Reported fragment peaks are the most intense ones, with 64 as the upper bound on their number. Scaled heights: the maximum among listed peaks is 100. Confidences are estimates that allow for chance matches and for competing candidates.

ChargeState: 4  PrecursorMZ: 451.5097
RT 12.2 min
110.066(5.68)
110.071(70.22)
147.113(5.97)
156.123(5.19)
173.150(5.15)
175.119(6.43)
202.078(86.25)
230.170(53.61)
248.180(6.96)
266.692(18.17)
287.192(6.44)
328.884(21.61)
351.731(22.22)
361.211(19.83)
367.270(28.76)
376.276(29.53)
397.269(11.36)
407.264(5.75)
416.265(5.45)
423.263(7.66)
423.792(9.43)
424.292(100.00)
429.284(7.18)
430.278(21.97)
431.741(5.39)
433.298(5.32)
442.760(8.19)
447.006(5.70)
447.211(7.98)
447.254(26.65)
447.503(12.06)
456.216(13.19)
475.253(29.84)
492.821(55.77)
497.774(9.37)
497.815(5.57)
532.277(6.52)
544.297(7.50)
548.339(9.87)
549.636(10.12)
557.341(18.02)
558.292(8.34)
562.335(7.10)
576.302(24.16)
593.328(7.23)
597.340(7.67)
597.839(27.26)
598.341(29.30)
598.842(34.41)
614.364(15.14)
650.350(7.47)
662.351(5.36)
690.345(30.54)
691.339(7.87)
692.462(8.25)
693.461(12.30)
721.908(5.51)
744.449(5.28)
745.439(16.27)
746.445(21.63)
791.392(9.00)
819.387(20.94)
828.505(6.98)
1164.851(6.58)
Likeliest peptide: (+229.16)-MNTNEHNK(+229.16)K(+229.16), 0.99
Mods: a TMT 6/10/11-plex tag on the N-terminus, a TMT 6/10/11-plex tag on K8 and a TMT 6/10/11-plex tag on K9; Monoisotopic mass: 1802.0077 Da; Mass error: +1.1 ppm; Protein: Catalase (EU348_10760, A0A411DMR4); Precursor neutral mass: 1802.010 Da
Fragment ions: 110.071: immonium H, 230.170: tag ion, 328.884: y4^3+, 361.211: b1, 367.270: y2^2+, 376.276: y1, 424.292: y3^2+, 447.006: precursor-18^4+, 447.254: precursor-17^4+, 447.503: precursor-17^4+ 13C, 475.253: b2, 492.821: y4^2+, 548.339: y5-18^2+, 557.341: y5^2+, 558.292: b3-18, 576.302: b3, 614.364: y6^2+, 662.351: a4, 690.345: b4, 721.908: y8^2+, 791.392: a5, 819.387: b5

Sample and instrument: The sample comes from Chryseobacterium sp. P567. The sample: strain: WX1; material: cells; time: 24 h; medium: doxycycline degradation medium. Digested with trypsin. How were the spectra acquired? On Orbitrap Exploris 480, using HCD.